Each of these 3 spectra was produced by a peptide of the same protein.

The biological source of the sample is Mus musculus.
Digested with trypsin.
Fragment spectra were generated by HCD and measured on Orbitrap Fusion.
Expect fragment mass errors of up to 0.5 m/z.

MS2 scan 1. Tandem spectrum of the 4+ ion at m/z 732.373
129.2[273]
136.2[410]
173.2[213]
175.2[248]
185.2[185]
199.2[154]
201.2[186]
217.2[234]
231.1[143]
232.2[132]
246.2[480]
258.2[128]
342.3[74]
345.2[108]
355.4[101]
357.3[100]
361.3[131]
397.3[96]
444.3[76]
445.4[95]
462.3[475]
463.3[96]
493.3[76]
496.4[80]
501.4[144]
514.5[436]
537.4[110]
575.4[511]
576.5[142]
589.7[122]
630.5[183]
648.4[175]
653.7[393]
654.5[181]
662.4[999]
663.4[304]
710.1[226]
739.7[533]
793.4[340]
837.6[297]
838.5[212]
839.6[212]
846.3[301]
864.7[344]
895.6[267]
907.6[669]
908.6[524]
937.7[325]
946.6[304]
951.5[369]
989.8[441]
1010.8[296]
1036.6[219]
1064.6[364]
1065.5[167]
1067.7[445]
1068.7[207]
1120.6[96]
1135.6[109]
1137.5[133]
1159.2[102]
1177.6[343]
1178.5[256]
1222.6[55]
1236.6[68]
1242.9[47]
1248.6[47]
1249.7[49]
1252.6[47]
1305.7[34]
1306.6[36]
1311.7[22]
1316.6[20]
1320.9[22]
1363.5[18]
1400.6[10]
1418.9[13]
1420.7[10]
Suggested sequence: DGNLHEGDIILKINGTVTENMSLTDAR [0.99]
Peak annotations: 175.2 y1, 246.2 y2, 361.3 y3, 462.3 y4, 575.4 y5, 662.4 y6, 793.4 y7, 397.3 y7++, 907.6 y8, 1137.5 y10, 1236.6 y11, 1320.9 y24++, 173.2 b2, 537.4 b5, 951.5 b9, 1064.6 b10, 1177.6 b11, 1305.7 b12, 1418.9 b13, 710.1 b13++, 846.3 b16++, 895.6 b17++, 1010.8 b19++, 1067.7 b20++, 444.3 y4-H2O, 1120.6 y10-NH3, 1311.7 y24-H2O++, 648.4 b6-H2O, 445.4 y4-NH3 or y8-H2O++, 1036.6 y9 or a10, 463.3 y4 13C, 576.5 y5 13C, 663.4 y6 13C, 1065.5 b10 13C, 1178.5 b11 13C

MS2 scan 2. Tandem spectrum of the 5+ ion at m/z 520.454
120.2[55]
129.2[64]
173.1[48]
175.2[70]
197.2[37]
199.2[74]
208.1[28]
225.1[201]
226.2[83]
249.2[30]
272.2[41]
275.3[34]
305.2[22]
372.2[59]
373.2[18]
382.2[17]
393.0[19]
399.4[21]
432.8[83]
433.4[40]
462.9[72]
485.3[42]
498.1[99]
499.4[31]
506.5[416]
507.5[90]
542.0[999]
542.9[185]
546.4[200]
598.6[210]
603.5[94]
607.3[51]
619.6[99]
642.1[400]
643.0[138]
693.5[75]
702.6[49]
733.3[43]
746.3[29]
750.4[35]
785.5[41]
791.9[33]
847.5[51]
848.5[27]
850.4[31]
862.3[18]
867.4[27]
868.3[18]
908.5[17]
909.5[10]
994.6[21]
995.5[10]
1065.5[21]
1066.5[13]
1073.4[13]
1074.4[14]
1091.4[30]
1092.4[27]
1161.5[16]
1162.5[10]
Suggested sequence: SHFECEKETPQSLAFTRGEVFR [0.99]
Peak annotations: 175.2 y1, 607.3 y5, 432.8 y7++, 542.0 y9++, 598.6 y10++, 642.1 y11++, 225.1 b2, 372.2 b3, 733.3 b6, 1091.4 b9, 546.4 b9++, 702.6 b12++, 305.2 y2-NH3, 847.5 y7-NH3, 994.6 y8-NH3, 1065.5 y9-NH3, 693.5 b12-H2O++, 785.5 b14-H2O++, 197.2 a2, 506.5 b13+++ or y8++, 120.2 immonium F, 373.2 b3 13C, 848.5 y7-NH3 13C, 995.5 y8-NH3 13C, 1066.5 y9-NH3 13C

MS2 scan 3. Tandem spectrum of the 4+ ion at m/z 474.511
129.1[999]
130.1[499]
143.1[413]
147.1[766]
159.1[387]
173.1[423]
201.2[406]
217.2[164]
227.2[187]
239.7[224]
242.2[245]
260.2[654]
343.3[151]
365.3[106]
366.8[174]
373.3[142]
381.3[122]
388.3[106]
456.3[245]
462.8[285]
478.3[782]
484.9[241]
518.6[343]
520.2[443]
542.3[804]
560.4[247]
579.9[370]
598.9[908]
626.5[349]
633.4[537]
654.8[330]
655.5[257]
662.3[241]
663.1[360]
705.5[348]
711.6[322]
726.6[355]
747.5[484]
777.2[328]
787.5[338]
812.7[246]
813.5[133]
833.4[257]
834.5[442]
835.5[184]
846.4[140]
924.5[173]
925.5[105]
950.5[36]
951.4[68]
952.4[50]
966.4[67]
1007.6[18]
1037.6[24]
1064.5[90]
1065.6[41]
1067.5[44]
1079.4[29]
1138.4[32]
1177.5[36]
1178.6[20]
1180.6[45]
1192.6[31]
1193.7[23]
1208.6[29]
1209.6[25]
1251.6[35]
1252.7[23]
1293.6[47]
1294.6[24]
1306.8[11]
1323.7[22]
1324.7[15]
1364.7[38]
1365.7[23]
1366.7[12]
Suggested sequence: TGLATKDGNLHEGDIILK [0.99]
Peak annotations: 147.1 y1, 260.2 y2, 373.3 y3, 787.5 y7, 924.5 y8, 462.8 y8++, 1037.6 y9, 1208.6 y11, 1323.7 y12, 662.3 y12++, 726.6 y13++, 484.9 y13+++, 777.2 y14++, 518.6 y14+++, 812.7 y15++, 542.3 y15+++, 579.9 y16+++, 598.9 y17+++, 159.1 b2, 343.3 b4, 705.5 b14++, 129.1 y1-H2O, 242.2 y2-H2O, 925.5 y8 13C, 1209.6 y11 13C, 1324.7 y12 13C

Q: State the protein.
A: Tight junction protein 2 (Tjp2, Q9Z0U1).

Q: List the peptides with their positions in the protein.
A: TGLATKDGNLHEGDIILK (315-332), DGNLHEGDIILKINGTVTENMSLTDAR (321-347), SHFECEKETPQSLAFTRGEVFR (591-612).

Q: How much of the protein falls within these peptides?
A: Together they cover 55 out of 1167 residues (5%).